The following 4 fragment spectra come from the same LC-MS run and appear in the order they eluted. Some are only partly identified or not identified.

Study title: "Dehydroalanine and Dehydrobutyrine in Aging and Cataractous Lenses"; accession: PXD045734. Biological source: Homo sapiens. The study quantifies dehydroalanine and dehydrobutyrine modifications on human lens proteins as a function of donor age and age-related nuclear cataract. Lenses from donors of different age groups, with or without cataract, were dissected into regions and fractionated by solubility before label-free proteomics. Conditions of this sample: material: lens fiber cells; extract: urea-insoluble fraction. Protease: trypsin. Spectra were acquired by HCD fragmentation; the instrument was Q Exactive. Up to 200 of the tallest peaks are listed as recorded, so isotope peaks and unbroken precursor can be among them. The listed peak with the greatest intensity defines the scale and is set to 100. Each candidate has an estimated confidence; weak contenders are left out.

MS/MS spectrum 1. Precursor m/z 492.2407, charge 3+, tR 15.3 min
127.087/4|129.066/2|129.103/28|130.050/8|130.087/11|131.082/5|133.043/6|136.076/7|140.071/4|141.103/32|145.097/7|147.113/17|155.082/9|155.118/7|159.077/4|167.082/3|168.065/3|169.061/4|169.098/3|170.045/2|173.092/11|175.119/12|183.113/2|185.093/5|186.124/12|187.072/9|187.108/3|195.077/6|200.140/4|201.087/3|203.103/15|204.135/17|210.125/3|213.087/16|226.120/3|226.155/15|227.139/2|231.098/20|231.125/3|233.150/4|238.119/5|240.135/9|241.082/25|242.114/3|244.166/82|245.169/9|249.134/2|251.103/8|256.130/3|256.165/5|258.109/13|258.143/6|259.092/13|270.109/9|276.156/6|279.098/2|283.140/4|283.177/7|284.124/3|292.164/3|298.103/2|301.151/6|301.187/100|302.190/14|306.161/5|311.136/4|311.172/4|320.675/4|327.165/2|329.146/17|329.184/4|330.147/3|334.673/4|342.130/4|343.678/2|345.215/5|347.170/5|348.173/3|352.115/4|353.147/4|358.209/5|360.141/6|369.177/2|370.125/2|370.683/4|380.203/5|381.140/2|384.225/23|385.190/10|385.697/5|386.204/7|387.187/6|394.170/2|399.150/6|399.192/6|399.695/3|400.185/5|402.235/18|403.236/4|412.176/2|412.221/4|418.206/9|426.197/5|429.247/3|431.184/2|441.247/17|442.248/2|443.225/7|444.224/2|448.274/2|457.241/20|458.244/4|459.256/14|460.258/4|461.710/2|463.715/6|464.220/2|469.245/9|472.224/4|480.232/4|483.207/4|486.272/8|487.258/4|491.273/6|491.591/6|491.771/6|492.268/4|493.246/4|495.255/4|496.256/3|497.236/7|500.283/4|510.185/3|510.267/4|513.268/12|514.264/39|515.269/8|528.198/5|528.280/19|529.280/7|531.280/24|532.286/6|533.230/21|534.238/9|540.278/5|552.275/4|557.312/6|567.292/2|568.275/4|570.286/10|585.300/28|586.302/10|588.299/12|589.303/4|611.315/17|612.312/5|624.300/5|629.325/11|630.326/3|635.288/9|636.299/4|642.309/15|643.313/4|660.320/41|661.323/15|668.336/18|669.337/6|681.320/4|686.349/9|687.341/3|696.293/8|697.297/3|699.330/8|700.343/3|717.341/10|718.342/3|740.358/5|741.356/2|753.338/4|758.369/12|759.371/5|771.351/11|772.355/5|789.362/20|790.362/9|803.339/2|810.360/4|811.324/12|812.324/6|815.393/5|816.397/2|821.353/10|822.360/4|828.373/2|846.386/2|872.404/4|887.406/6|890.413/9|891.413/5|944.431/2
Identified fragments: 147.113 = y1; 244.166 = y2; 345.215 = y3; 402.235 = y4; 531.280 = y5; 660.320 = y6; 789.362 = y7; 890.413 = y8; 186.124 = b1; 386.204 = b3; 443.225 = b4; 514.264 = b5; 585.300 = b6; 686.349 = b7; 343.678 = b7 2+; 815.393 = b8; 944.431 = b9; 129.103 = y1-H2O; 130.087 = y1-NH3; 226.155 = y2-H2O; 227.139 = y2-NH3; 384.225 = y4-H2O; 513.268 = y5-H2O; 642.309 = y6-H2O; 771.351 = y7-H2O; 872.404 = y8-H2O; 472.224 = y9-H2O 2+; 240.135 = b2-NH3; 369.177 = b3-NH3; 185.093 = b3-NH3 2+; 426.197 = b4-NH3; 497.236 = b5-NH3; 567.292 = b6-H2O; 568.275 = b6-NH3; 668.336 = b7-H2O; 334.673 = b7-H2O 2+; 399.192 = b8-H2O 2+; 463.715 = b9-H2O 2+; 358.209 = a3; 238.119 = internal-GTP-H2O; 256.130 = internal-GTP; 258.109 = internal-AEG; 301.151 = internal-GAAT; 329.146 = internal-AEGA; 342.130 = internal-TEE-H2O; 360.141 = internal-TEE; 245.169 = y2 M+1; 330.147 = internal-AEGA M+1; 399.695 = b8-H2O 2+ M+1; 403.236 = y4 M+1; 464.220 = b9-H2O 2+ M+1; 515.269 = b5 M+1; 532.286 = y5 M+1; 586.302 = b6 M+1; 643.313 = y6-H2O M+1; 661.323 = y6 M+1; 669.337 = b7-H2O M+1; 772.355 = y7-H2O M+1; 790.362 = y7 M+1; 816.397 = b8 M+1; 891.413 = y8 M+1
Possible peptides:
- [+57.0215]-KAEGAATEEEGTPK 75%

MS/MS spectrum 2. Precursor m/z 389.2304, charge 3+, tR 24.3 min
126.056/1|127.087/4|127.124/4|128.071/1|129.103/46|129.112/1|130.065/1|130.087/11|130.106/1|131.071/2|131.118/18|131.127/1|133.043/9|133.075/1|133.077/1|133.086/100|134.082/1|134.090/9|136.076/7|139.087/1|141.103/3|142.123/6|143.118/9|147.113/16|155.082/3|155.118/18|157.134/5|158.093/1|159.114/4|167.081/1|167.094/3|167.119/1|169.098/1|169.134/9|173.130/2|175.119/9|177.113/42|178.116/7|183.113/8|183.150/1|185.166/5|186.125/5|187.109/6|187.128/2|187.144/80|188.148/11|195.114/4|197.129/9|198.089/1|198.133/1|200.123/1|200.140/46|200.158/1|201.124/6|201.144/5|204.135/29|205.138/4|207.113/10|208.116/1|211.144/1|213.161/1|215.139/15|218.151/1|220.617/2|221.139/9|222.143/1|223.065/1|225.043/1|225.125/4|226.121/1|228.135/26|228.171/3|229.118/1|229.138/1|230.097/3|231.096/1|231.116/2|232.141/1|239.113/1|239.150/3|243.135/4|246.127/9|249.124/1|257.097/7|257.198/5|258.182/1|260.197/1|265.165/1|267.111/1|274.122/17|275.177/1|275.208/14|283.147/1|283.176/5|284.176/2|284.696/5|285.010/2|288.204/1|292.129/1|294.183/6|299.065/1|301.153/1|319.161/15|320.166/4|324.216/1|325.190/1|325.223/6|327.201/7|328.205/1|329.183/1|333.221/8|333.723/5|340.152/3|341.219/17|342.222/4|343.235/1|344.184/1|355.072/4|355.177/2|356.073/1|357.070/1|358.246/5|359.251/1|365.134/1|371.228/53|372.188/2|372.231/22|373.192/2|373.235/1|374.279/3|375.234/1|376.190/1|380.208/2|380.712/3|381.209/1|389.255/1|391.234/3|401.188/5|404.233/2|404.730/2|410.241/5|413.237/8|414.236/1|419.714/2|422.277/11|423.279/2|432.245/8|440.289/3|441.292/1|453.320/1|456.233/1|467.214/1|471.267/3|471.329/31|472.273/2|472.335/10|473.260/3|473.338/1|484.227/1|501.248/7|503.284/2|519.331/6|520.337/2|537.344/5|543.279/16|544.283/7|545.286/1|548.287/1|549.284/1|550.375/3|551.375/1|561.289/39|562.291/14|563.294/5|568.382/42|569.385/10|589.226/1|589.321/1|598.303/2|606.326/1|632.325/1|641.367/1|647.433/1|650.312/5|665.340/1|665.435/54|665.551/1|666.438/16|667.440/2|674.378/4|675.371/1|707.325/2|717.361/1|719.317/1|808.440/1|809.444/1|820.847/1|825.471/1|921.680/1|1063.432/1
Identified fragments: 147.113 = y1; 275.208 = y2; 374.279 = y3; 471.329 = y4; 568.382 = y5; 284.696 = y5 2+; 665.435 = y6; 333.221 = y6 2+; 825.471 = y7; 413.237 = y7 2+; 228.135 = b2; 341.219 = b3; 501.248 = b4; 598.303 = b5; 129.103 = y1-H2O; 130.087 = y1-NH3; 257.198 = y2-H2O; 258.182 = y2-NH3; 453.320 = y4-H2O; 808.440 = y7-NH3; 200.140 = a2; 294.183 = internal-PPV; 325.223 = internal-PVK; 373.192 = internal-VLC[+57.0215]; 391.234 = internal-PPPV; 422.277 = internal-PPVK; 519.331 = internal-PPPVK; 133.043 = immonium C(cam); 201.144 = a2 M+1; 229.138 = b2 M+1; 333.723 = y6 2+ M+1; 342.222 = b3 M+1; 423.279 = internal-PPVK M+1; 472.335 = y4 M+1; 473.338 = y4 M+2; 520.337 = internal-PPPVK M+1; 569.385 = y5 M+1; 666.438 = y6 M+1; 667.440 = y6 M+2
Possible peptides:
- [+57.0215]-AVLC[+57.0215]PPPVKK 70%

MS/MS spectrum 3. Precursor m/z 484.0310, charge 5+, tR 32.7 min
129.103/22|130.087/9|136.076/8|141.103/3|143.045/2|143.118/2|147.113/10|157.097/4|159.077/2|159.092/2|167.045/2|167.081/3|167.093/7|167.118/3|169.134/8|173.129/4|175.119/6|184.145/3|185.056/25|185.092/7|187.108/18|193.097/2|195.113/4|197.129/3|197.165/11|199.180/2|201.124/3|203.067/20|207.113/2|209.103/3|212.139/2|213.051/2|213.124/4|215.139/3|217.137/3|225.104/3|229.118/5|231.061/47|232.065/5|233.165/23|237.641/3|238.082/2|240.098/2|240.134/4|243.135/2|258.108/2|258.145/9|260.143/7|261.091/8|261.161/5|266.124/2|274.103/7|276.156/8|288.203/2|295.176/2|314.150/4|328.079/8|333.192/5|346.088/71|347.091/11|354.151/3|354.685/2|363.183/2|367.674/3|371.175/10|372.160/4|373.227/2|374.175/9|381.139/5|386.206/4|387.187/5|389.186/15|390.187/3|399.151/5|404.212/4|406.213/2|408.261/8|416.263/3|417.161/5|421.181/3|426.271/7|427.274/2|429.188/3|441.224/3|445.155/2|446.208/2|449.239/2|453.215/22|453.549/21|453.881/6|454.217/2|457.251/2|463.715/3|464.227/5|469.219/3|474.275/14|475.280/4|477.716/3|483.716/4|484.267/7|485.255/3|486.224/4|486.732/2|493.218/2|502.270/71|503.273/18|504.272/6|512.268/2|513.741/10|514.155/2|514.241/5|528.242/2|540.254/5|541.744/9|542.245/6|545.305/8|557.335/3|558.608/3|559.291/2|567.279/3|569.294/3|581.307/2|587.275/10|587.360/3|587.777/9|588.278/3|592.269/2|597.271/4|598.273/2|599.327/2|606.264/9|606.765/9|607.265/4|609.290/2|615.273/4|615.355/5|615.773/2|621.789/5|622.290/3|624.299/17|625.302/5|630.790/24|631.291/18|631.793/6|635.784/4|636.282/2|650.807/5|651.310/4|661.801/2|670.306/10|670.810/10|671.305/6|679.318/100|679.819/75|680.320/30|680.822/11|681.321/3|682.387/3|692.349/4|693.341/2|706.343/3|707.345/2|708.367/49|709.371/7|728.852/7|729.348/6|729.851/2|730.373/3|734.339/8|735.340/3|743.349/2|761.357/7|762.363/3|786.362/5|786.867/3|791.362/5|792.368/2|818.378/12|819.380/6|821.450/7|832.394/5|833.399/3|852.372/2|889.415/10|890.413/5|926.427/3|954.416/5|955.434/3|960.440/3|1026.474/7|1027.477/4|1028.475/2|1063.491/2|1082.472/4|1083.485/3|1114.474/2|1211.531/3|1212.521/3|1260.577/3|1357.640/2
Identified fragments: 147.113 = y1; 276.156 = y2; 404.212 = y3; 567.279 = y4; 624.299 = y5; 761.357 = y6; 832.394 = y7; 1026.474 = y8; 513.741 = y8 2+; 587.275 = y9 2+; 1260.577 = y10; 630.790 = y10 2+; 1357.640 = y11; 679.318 = y11 2+; 453.215 = y11 3+; 728.852 = y12 2+; 786.362 = y13 2+; 260.143 = b2; 389.186 = b3; 502.270 = b4; 615.355 = b5; 730.373 = b6; 960.440 = b8; 129.103 = y1-H2O; 130.087 = y1-NH3; 258.145 = y2-H2O; 386.206 = y3-H2O; 387.187 = y3-NH3; 743.349 = y6-H2O; 621.789 = y10-H2O 2+; 670.306 = y11-H2O 2+; 371.175 = b3-H2O; 372.160 = b3-NH3; 474.275 = a4; 587.360 = a5; 266.124 = internal-AHG; 346.088 = internal-DDD; 374.175 = internal-MEI; 429.188 = internal-SFH[+57.0215]; 445.155 = internal-DDDV; 734.339 = internal-PSFH[+57.0215]AH; 136.076 = immonium Y; 347.091 = internal-DDD M+1; 390.187 = b3 M+1; 453.549 = y11 3+ M+1; 453.881 = y11 3+ M+2; 454.217 = y11 3+ M+3; 475.280 = a4 M+1; 503.273 = b4 M+1; 504.272 = b4 M+2; 514.241 = y8 2+ M+1; 587.777 = y9 2+ M+1; 588.278 = y9 2+ M+2; 622.290 = y10-H2O 2+ M+1; 625.302 = y5 M+1; 631.291 = y10 2+ M+1; 631.793 = y10 2+ M+2; 670.810 = y11-H2O 2+ M+1; 671.305 = y11-H2O 2+ M+2; 679.819 = y11 2+ M+1; 680.320 = y11 2+ M+2; 680.822 = y11 2+ M+3; 729.348 = y12 2+ M+1; 729.851 = y12 2+ M+2; 735.340 = internal-PSFH[+57.0215]AH M+1; 762.363 = y6 M+1; 786.867 = y13 2+ M+1; 833.399 = y7 M+1; 1027.477 = y8 M+1; 1028.475 = y8 M+2
Possible peptides:
- KMEIIDDDVPSFH[+57.0215]AHGYQEK 40%
- KMEIIDDDVPSFHAH[+57.0215]GYQEK 35%
Same sequence; the site is what is uncertain.

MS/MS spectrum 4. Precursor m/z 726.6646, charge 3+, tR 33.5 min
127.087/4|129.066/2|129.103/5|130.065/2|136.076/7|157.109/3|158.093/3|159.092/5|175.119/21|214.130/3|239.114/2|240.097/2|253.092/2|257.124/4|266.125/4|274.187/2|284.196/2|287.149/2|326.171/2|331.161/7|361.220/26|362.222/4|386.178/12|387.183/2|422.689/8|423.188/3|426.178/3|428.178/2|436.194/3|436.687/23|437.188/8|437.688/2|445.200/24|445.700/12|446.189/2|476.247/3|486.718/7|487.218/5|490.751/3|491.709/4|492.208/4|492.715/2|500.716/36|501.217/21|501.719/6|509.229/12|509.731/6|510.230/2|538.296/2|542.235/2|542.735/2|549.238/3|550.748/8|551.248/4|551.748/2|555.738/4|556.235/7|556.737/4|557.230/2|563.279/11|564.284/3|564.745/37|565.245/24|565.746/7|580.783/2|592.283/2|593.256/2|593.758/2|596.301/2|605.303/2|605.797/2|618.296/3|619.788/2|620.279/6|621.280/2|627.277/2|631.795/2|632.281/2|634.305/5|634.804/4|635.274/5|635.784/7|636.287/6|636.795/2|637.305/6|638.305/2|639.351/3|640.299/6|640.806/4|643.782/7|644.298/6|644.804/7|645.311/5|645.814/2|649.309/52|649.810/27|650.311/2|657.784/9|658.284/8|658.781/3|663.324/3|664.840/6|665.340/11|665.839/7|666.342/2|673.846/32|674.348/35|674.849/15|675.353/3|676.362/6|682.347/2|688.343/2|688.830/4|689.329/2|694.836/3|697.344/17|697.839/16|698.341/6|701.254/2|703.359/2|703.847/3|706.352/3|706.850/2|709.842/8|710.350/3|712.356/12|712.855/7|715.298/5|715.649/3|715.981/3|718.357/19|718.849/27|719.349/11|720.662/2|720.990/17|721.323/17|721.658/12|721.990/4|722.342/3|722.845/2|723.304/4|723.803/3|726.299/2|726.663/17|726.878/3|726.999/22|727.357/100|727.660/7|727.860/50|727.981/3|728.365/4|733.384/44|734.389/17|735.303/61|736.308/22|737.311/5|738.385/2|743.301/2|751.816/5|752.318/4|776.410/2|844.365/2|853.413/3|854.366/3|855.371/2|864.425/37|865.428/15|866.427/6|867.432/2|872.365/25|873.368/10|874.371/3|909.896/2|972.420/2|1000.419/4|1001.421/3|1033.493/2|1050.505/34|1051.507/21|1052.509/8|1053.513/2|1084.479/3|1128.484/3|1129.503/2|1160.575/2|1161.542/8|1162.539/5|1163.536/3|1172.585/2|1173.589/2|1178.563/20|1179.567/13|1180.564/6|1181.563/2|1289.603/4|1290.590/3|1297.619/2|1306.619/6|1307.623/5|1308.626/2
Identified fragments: 175.119 = y1; 274.187 = y2; 361.220 = y3; 476.247 = y4; 563.279 = y5; 676.362 = y6; 733.384 = y7; 864.425 = y8; 1050.505 = y9; 1178.563 = y10; 1306.619 = y11; 722.342 = y12 2+; 214.130 = b2; 386.178 = b3; 549.238 = b4; 620.279 = b5; 735.303 = b6; 872.365 = b7; 436.687 = b7 2+; 1000.419 = b8; 500.716 = b8 2+; 1128.484 = b9; 564.745 = b9 2+; 657.784 = b10 2+; 723.304 = b11 2+; 751.816 = b12 2+; 157.109 = y1-H2O; 158.093 = y1-NH3; 1161.542 = y10-NH3; 580.783 = y10-H2O 2+; 1289.603 = y11-NH3; 644.804 = y11-H2O 2+; 491.709 = b8-H2O 2+; 555.738 = b9-H2O 2+; 556.235 = b9-NH3 2+; 743.301 = b12-NH3 2+; 592.283 = a5; 844.365 = a7; 720.662 = prec-H2O 3+; 720.990 = prec-NH3 3+; 726.663 = prec 3+; 253.092 = internal-DH; 257.124 = internal-QQ; 266.125 = internal-HQ; 446.189 = internal-QWM; 136.076 = immonium Y; 159.092 = immonium W; 362.222 = y3 M+1; 387.183 = b3 M+1; 437.188 = b7 2+ M+1; 437.688 = b7 2+ M+2; 492.208 = b8-H2O 2+ M+1; 492.715 = b8-H2O 2+ M+2; 501.217 = b8 2+ M+1; 501.719 = b8 2+ M+2; 556.737 = b9-NH3 2+ M+1; 564.284 = y5 M+1; 565.245 = b9 2+ M+1; 565.746 = b9 2+ M+2; 621.280 = b5 M+1; 645.311 = y11-H2O 2+ M+1; 645.814 = y11-H2O 2+ M+2; 658.284 = b10 2+ M+1; 658.781 = b10 2+ M+2; 721.323 = prec-NH3 3+ M+1; 721.658 = prec-NH3 3+ M+2; 721.990 = prec-NH3 3+ M+3; 722.845 = y12 2+ M+1; 723.803 = b11 2+ M+1; 726.999 = prec 3+ M+1; 734.389 = y7 M+1; 736.308 = b6 M+1; 737.311 = b6 M+2; 752.318 = b12 2+ M+1; 865.428 = y8 M+1; 866.427 = y8 M+2; 867.432 = y8 M+3; 873.368 = b7 M+1; 874.371 = b7 M+2; 1001.421 = b8 M+1; 1051.507 = y9 M+1; 1052.509 = y9 M+2; 1053.513 = y9 M+3; 1162.539 = y10-NH3 M+1; 1163.536 = y10-NH3 M+2; 1179.567 = y10 M+1; 1180.564 = y10 M+2; 1181.563 = y10 M+3; 1307.623 = y11 M+1; 1308.626 = y11 M+2
Possible peptides:
- RGD[+57.0215]YADHQQWMGLSDSVR 55%
- [+57.0215]-RGDYADHQQWMGLSDSVR 35%
Same sequence; the site is what is uncertain.